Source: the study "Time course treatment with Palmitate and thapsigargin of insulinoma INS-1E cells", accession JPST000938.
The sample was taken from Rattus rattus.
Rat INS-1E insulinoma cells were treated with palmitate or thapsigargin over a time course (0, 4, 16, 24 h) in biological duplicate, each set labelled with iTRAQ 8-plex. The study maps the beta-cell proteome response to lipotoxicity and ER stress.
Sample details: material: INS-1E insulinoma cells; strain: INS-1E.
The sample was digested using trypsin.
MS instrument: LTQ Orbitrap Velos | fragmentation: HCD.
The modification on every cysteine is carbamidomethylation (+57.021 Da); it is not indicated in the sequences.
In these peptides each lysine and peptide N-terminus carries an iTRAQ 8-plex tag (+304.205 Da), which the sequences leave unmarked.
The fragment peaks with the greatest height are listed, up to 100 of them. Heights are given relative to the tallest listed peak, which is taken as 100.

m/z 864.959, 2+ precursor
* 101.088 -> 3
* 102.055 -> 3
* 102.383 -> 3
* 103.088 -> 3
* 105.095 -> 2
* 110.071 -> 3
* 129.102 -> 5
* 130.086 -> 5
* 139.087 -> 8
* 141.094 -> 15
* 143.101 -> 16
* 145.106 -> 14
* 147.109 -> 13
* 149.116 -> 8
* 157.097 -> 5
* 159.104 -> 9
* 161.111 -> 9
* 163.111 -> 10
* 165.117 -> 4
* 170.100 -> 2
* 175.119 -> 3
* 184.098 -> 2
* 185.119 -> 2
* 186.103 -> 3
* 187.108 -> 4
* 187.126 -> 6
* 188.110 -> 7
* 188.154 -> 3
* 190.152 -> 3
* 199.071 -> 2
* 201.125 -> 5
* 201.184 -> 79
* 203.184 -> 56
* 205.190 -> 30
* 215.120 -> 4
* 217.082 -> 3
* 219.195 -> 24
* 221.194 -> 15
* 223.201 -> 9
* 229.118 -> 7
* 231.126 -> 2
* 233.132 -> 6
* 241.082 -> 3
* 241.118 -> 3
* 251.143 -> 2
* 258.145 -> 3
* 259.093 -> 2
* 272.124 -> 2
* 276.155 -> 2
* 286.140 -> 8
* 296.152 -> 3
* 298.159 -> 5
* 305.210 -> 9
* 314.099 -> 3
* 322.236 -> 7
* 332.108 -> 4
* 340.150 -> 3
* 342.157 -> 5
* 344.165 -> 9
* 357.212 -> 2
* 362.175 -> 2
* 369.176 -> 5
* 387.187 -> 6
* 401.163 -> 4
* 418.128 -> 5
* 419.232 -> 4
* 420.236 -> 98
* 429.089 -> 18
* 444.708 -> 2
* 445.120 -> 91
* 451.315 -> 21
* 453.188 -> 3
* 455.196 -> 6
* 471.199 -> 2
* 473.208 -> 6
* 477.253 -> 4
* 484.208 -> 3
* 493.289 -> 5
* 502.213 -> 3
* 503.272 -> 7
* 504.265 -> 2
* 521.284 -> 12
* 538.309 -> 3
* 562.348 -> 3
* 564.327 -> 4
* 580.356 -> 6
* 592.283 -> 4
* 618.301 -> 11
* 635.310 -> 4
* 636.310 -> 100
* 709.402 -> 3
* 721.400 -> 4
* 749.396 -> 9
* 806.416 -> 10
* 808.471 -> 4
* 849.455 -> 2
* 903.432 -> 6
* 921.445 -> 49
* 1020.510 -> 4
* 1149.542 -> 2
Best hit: DTDLGDVEEK
Confidence: confident, 99%
Chemical formula: C59[13C]14H121N17[15N]2O28; Monoisotopic mass: 1727.9039 Da; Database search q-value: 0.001; Neutral mass: 1727.903 Da
Peaks accounted for: {"y1": 451.315, "y2": 580.356, "y3": 709.402, "y4": 808.471, "b1": 420.236, "b2": 521.284, "b3": 636.310, "b4": 749.396, "b5": 806.416, "b6": 921.445, "b7": 1020.510, "b8": 1149.542, "y2-H2O": 562.348, "b2-H2O": 503.272, "b3-H2O": 618.301, "b6-H2O": 903.432, "a2": 493.289, "a4": 721.400, "int. GDV": 272.124, "int. DLG": 286.140, "int. TDLG": 387.187, "int. DLGD": 401.163, "imm. E": 102.055, "whole tag": 305.210}